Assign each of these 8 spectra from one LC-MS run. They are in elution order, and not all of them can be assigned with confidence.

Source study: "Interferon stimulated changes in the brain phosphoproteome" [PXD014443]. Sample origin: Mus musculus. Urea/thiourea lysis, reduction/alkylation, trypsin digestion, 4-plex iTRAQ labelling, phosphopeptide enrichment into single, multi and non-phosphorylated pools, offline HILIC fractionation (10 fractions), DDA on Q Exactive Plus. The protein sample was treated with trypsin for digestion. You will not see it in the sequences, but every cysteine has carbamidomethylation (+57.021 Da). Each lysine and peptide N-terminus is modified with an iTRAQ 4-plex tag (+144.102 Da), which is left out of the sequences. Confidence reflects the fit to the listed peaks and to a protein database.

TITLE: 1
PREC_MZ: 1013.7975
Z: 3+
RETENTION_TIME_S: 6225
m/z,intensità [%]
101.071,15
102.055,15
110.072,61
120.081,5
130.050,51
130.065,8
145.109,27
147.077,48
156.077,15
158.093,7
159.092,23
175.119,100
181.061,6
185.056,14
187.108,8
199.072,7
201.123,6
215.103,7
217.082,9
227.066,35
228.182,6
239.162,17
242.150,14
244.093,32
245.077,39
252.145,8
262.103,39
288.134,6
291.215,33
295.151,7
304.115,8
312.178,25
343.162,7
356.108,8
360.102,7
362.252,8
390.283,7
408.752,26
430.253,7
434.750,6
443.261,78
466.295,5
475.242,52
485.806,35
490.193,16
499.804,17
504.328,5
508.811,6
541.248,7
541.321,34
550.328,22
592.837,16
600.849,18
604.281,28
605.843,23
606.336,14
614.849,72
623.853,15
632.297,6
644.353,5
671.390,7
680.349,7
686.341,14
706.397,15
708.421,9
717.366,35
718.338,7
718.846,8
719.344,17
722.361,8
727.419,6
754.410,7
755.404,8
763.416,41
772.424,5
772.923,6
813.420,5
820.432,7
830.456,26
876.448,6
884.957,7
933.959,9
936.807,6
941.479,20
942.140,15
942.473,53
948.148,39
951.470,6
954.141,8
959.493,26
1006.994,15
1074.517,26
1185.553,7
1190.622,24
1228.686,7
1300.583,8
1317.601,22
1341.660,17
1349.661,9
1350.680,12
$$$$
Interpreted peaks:
175.119  y1 +R
312.178  y2 +H
475.242  y3 +Y
604.281  y4 +E
717.366  y5 +L
830.456  y6 +L
959.493  y7 +E
1074.517  y8 +D
1317.601  y10 +NE
430.253  b2 +ER
408.752  b4²⁺ +KN
158.093  y1-NH3
295.151  y2-NH3
813.420  y6-NH3
941.479  y7-H2O
942.473  y7-NH3
1185.553  y9-H2O
1300.583  y10-NH3
443.261  b5-H3PO4²⁺
499.804  b6-H3PO4²⁺
550.328  b7-H3PO4²⁺
1228.686  b8-H3PO4
614.849  b8-H3PO4²⁺
671.390  b9-H3PO4²⁺
217.082  int. ED-CO
227.066  int. ED-H2O
244.093  int. NE
245.077  int. ED
102.055  imm(E)
110.072  imm(H)
145.109  cleaved tag
Possible peptides:
1. ERKNS(ph)ITEIS(ph)DNEDELLEYHR picked at isotope +1 (confidence 98%)
Calculated mass: 3037.3675 Da
Neutral mass: 3038.371 Da (M+1 peak)

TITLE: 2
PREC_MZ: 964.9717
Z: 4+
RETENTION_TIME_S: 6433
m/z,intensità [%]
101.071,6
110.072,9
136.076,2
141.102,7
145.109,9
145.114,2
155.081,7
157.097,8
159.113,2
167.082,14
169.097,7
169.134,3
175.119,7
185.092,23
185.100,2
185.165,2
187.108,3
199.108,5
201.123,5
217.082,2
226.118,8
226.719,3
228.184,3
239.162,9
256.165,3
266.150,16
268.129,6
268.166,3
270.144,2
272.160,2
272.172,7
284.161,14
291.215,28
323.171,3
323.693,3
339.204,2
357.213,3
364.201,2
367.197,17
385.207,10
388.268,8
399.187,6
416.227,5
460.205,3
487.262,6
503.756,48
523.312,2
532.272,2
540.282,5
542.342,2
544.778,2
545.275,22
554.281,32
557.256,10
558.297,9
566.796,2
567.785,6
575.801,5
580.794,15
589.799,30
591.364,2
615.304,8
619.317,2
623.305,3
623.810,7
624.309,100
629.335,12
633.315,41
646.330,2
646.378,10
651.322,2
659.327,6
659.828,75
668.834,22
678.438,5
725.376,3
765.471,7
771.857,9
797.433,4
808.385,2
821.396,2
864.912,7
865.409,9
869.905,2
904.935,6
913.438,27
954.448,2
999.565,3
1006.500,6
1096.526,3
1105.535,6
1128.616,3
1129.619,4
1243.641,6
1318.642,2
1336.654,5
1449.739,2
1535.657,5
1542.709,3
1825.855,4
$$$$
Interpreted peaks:
291.215  y1 +K
678.438  y3 +KD
765.471  y4 +S
999.565  y6 +SF
1128.616  y7 +E
1243.641  y8 +D
646.378  b3 +NKD
323.693  b3²⁺
1006.500  b7
503.756  b7²⁺
554.281  b8²⁺ +T
589.799  b9²⁺ +A
633.315  b10²⁺ +S
1336.654  b11 +A
668.834  b11²⁺
1449.739  b12 +I
725.376  b12²⁺
1542.709  y11-H3PO4
771.857  y11-H3PO4²⁺
821.396  y12-H3PO4²⁺
864.912  y13-H3PO4²⁺
1825.855  y14-H3PO4
913.438  y14-H3PO4²⁺
1105.535  y18-H3PO4²⁺
545.275  b8-H2O²⁺
580.794  b9-H2O²⁺
624.309  b10-H2O²⁺
1318.642  b11-H2O
659.828  b11-H2O²⁺
157.097  int. PS-CO
159.113  int. SV-CO
167.082  int. PS-H2O
169.097  int. SV-H2O
185.092  int. PS
187.108  int. SV
199.108  int. TP
201.123  int. VT
217.082  int. DT
266.150  int. VPS-H2O
272.160  int. SAI
284.161  int. VPS
385.207  int. PSVT
399.187  int. PSVD
145.109  cleaved tag
865.409  y13-H3PO4²⁺+i
1129.619  y7+i
Possible peptides:
1. NKDSASDTASAIVPSVTPSVDS(ph)DDESFSKDK picked at isotope +1 (confidence 95%)
Calculated mass: 3854.8434 Da
Neutral mass: 3855.858 Da (M+1 peak)

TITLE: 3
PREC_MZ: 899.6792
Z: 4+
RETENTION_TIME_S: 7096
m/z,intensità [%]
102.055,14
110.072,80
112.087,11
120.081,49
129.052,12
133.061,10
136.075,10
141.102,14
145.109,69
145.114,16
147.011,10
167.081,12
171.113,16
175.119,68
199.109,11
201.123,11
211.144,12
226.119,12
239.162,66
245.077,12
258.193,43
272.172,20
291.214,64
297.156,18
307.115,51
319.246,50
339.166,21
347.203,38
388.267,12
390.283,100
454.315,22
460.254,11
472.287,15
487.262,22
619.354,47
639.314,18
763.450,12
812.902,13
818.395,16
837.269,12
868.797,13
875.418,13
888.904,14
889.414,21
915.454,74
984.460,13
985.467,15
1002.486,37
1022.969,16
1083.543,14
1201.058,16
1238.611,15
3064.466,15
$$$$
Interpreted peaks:
175.119  y1 +R
347.203  y3 +TA
818.395  y8
915.454  y9 +P
1002.486  y10 +S
1238.611  y12 +HV
258.193  b1 +L
454.315  b3 +PV
985.467  y10-NH3
1083.543  y11-H2O
297.156  int. PAQ
102.055  imm(E)
110.072  imm(H)
112.087  imm(R-NH3)
145.109  cleaved tag
Possible peptides:
1. LPVPHN(deam)GS(ph)SNEATLPAQM(ox)SALHVSPPTSADTAR picked at isotope +1 (confidence 65%)
2. LPVPHNGS(ph)SN(deam)EATLPAQM(ox)SALHVSPPTSADTAR picked at isotope +1 (confidence 10%)
3. LPVPHNGS(ph)SNEATLPAQM(ox)SALHVSPPTSADTAR picked at isotope +2 (confidence 5%)
Neutral mass: 3594.688 Da (M+1 peak)

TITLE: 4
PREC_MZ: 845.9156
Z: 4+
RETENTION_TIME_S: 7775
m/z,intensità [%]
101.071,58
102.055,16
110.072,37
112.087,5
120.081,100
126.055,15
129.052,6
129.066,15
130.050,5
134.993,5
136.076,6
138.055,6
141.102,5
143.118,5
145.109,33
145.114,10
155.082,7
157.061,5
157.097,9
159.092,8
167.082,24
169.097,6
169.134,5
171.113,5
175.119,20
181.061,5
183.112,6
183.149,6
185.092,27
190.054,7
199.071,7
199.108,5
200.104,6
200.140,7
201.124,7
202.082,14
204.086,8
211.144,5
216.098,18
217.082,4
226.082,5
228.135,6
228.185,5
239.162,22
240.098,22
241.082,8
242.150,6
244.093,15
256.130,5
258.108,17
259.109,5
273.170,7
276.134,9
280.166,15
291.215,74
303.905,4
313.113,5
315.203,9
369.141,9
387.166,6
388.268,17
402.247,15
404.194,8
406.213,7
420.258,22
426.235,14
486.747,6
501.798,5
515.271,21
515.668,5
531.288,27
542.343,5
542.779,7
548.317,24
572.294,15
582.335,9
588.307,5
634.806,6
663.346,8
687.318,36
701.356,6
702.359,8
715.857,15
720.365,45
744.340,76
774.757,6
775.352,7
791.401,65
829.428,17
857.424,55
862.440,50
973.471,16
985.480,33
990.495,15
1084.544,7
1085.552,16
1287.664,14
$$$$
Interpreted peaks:
291.215  y1 +K
420.258  y2 +E
548.317  y3 +Q
663.346  y4 +D
720.365  y5 +G
791.401  y6 +A
862.440  y7 +A
990.495  y8 +Q
1287.664  y11 +PSL
273.170  b1 +Q
515.271  b4 +GGQ
572.294  b5 +G
687.318  b6 +D
744.340  b7 +G
857.424  b8 +I
985.480  b9 +Q
1084.544  b10 +V
402.247  y2-H2O
531.288  y3-NH3
702.359  y5-H2O
973.471  y8-NH3
486.747  y8-H2O²⁺
829.428  a8
129.066  int. AG
143.118  int. GI-CO
157.097  int. PS-CO
167.082  int. PS-H2O
171.113  int. GI
183.112  int. SL-H2O
185.092  int. PS
200.104  int. QA
200.140  int. QV-CO
201.124  int. SL
202.082  int. NS
216.098  int. SQ
228.135  int. QV
240.098  int. QE-H2O
242.150  int. IQ
244.093  int. DQ
258.108  int. QE
276.134  int. QF
404.194  int. QFQ
426.235  int. PSLQ
101.071  imm(Q)
102.055  imm(E)
120.081  imm(F)
145.109  cleaved tag
1085.552  b10+i
Possible peptides:
1. QGGQGDGIQVNSQFQQEFPSLQAAGDQEK picked at isotope +1 (confidence 45%)
2. QGGQGDGIQVN(deam)SQFQQEFPSLQAAGDQEK (confidence 25%)
3. QGGQGDGIQVNSQ(deam)FQQEFPSLQAAGDQEK (confidence 10%)
4. QGGQGDGIQVNSQFQ(deam)QEFPSLQAAGDQEK (confidence 10%)
Neutral mass: 3379.633 Da (M+1 peak)

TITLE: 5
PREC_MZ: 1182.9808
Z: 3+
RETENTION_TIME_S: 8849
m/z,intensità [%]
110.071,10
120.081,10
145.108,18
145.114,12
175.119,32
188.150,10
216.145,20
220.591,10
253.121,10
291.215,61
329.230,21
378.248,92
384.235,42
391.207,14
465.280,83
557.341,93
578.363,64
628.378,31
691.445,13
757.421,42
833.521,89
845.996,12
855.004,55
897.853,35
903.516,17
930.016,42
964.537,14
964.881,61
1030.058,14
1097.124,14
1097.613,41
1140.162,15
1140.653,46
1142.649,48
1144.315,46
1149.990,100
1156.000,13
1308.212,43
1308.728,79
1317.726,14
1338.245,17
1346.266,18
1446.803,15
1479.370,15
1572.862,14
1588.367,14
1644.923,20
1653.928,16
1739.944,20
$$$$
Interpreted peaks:
291.215  y1 +K
378.248  y2 +S
465.280  y3 +S
578.363  y4 +L
691.445  y5 +L
833.521  y7 +AA
1142.649  y10 +PPD
855.004  y15²⁺
216.145  b1 +A
329.230  b2 +I
557.341  b4 +LD
628.378  b5 +A
757.421  b6 +E
845.996  y15-H2O²⁺
1346.266  y25-H3PO4²⁺
1739.944  b16-H3PO4
1097.124  b20-H3PO4²⁺
188.150  a1
1149.990  precursor-H3PO4³⁺
145.108  cleaved tag
Possible peptides:
1. AILDAEPGPRPALQPS(ph)PSIRLPPDAALLSSK picked at isotope +1 (confidence 80%)
Neutral mass: 3545.921 Da (M+1 peak)

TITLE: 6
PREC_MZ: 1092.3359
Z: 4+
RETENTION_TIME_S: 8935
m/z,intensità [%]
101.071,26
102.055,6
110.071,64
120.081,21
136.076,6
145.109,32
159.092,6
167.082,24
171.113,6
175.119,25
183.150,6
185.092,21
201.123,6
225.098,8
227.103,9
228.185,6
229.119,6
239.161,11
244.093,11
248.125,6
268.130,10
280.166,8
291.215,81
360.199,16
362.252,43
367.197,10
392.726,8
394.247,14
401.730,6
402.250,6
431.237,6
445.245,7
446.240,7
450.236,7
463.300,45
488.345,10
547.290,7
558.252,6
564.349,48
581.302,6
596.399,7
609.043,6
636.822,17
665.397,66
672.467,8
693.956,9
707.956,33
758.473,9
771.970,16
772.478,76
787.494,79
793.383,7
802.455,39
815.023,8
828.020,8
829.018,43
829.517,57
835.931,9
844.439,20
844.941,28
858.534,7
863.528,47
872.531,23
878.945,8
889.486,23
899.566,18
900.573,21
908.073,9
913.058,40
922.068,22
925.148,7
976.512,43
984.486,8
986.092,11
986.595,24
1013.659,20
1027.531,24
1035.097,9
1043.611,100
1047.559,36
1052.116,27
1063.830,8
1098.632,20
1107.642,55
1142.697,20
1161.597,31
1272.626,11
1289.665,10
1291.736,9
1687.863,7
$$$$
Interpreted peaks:
291.215  y1 +K
362.252  y2 +A
463.300  y3 +T
564.349  y4 +T
665.397  y5 +T
802.455  y6 +H
401.730  y6²⁺
889.486  y7 +S
445.245  y7²⁺
976.512  y8 +S
1047.559  y9 +A
1161.597  y10 +N
581.302  y10²⁺
1289.665  y11 +Q
1687.863  y15
844.439  y15²⁺
984.486  y17²⁺ +LS(ph)
488.345  b2 +KA
672.467  b4 +LA
787.494  b5 +D
394.247  b5²⁺
900.573  b6 +L
1013.659  b7 +I
1142.697  b8 +E
707.956  b9²⁺ +K
772.478  b10²⁺ +E
829.018  b11²⁺ +L
872.531  b12²⁺ +S
922.068  b13²⁺ +V
986.092  b14²⁺ +Q
1043.611  b15²⁺ +D
1107.642  b16²⁺ +Q
392.726  y6-H2O²⁺
1272.626  y11-NH3
636.822  y11-NH3²⁺
835.931  y15-NH3²⁺
878.945  y16-H3PO4²⁺
1027.531  y19-H3PO4²⁺
863.528  b12-H2O²⁺
913.058  b13-H2O²⁺
1035.097  b15-NH3²⁺
1098.632  b16-H2O²⁺
167.082  int. PS-H2O
185.092  int. PS
201.123  int. LS
225.098  int. SH
229.119  int. DL
244.093  int. QD
402.250  int. EK
101.071  imm(Q)
102.055  imm(E)
110.071  imm(H)
145.109  cleaved tag
829.517  b11²⁺+i
844.941  y15²⁺+i
986.595  b14²⁺+i
Possible peptides:
1. KALADLIEKELSVQDQPSLS(ph)PTSLQNASSHTTTAK picked at isotope +1 (confidence 90%)
2. KALADLIEKELSVQDQPS(ph)LSPTSLQNASSHTTTAK picked at isotope +1 (confidence 5%)
Calculated mass: 4364.2963 Da
Neutral mass: 4365.314 Da (M+1 peak)

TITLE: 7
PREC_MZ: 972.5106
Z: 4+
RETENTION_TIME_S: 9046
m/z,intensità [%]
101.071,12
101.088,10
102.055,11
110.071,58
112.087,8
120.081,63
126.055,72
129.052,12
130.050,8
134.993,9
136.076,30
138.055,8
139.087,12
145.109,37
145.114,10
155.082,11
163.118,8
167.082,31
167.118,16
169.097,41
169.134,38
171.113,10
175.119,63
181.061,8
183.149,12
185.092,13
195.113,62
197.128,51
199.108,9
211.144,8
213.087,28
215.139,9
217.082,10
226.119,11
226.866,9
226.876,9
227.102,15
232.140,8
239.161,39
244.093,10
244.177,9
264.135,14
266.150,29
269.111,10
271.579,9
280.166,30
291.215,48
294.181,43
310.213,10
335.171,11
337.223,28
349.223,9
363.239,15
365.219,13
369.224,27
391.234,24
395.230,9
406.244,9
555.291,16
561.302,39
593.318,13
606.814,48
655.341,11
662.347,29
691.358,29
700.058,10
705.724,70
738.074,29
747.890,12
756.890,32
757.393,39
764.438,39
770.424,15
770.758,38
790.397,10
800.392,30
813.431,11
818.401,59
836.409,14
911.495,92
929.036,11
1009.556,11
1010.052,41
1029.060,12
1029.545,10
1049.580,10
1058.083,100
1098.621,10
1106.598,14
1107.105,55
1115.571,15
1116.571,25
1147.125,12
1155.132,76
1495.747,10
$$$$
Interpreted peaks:
175.119  y1 +R
369.224  y3 +PP
756.890  y14²⁺
813.431  y15²⁺ +L
911.495  y17²⁺ +PV
1009.556  y19²⁺ +PV
1058.083  y20²⁺ +P
705.724  y20³⁺
1106.598  y21²⁺ +P
738.074  y21³⁺
1155.132  y22²⁺ +P
770.424  y22³⁺
244.177  b1 +V
561.302  b4 +STE
662.347  b5 +T
836.409  b7 +SS
1495.747  y14-NH3
747.890  y14-H2O²⁺
818.401  b7-H2O
1115.571  b10-H3PO4
266.150  int. PPA
294.181  int. VPP
310.213  int. PVL
365.219  int. PPAV
391.234  int. VPPP
101.071  imm(Q)
102.055  imm(E)
112.087  imm(R-NH3)
145.109  cleaved tag
757.393  y14²⁺+i
770.758  y22³⁺+i
1010.052  y19²⁺+i
1107.105  y21²⁺+i
1116.571  b10-H3PO4+i
Possible peptides:
1. VSTETSSPLS(ph)PPAVPPPPVPVLPGTSSSQTERLPPR picked at isotope +1 (confidence 70%)
2. VSTETSS(ph)PLSPPAVPPPPVPVLPGTSSSQTERLPPR picked at isotope +1 (confidence 10%)
3. VSTETS(ph)SPLSPPAVPPPPVPVLPGTSSSQTERLPPR picked at isotope +1 (confidence 10%)
Neutral mass: 3886.013 Da (M+1 peak)

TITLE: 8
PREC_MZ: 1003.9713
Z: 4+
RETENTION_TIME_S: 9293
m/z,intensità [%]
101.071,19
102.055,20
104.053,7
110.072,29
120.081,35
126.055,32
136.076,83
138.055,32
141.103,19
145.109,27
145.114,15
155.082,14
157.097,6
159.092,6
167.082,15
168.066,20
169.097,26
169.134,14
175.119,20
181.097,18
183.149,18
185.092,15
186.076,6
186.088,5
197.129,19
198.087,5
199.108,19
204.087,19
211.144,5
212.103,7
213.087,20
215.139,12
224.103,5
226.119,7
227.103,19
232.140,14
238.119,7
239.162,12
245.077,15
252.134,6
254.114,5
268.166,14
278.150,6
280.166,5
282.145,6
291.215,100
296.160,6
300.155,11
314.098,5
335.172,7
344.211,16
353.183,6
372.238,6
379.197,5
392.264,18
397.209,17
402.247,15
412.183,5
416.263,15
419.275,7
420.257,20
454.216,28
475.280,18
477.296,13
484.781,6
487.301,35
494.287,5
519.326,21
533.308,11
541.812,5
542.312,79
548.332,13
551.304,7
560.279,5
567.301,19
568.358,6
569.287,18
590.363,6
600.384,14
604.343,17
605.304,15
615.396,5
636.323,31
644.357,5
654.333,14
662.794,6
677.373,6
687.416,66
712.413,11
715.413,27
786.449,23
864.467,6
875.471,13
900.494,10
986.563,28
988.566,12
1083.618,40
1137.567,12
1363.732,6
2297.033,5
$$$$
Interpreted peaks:
291.215  y1 +K
420.257  y2 +E
519.326  y3 +V
590.363  y4 +A
687.416  y5 +P
344.211  y5²⁺
986.563  y8 +PTT
1083.618  y9 +P
542.312  y9²⁺
454.216  b3 +GHD
567.301  b4 +L
654.333  b5 +S
864.467  b7 +PL
1137.567  b10 +ASD
569.287  b10²⁺
1363.732  b12 +IL
402.247  y2-H2O
484.781  y8-H2O²⁺
533.308  y9-H2O²⁺
636.323  b5-H2O
560.279  b10-H2O²⁺
141.103  int. PA-CO
157.097  int. SP-CO
167.082  int. SP-H2O
169.097  int. PA
181.097  int. PT-H2O
183.149  int. PL-CO
185.092  int. SP
197.129  int. LT-H2O
199.108  int. PT
211.144  int. PL
215.139  int. LT
245.077  int. DE
268.166  int. PAV
278.150  int. PPT-H2O
282.145  int. PTT-H2O
296.160  int. PPT
300.155  int. PTT
397.209  int. PPTT
102.055  imm(E)
104.053  imm(M)
110.072  imm(H)
136.076  imm(Y)
145.109  cleaved tag
Possible peptides:
1. GHDLSPLASDILTNTS(ph)GSMDEGDDYLPPTTPAVEK picked at isotope +1 (confidence 25%)
2. GHDLSPLASDILTNTSGS(ph)MDEGDDYLPPTTPAVEK picked at isotope +1 (confidence 25%)
3. GHDLSPLASDILTNT(ph)SGSMDEGDDYLPPTTPAVEK picked at isotope +1 (confidence 15%)
4. GHDLSPLASDILT(ph)NTSGSMDEGDDYLPPTTPAVEK picked at isotope +1 (confidence 15%)
Neutral mass: 4011.856 Da (M+1 peak)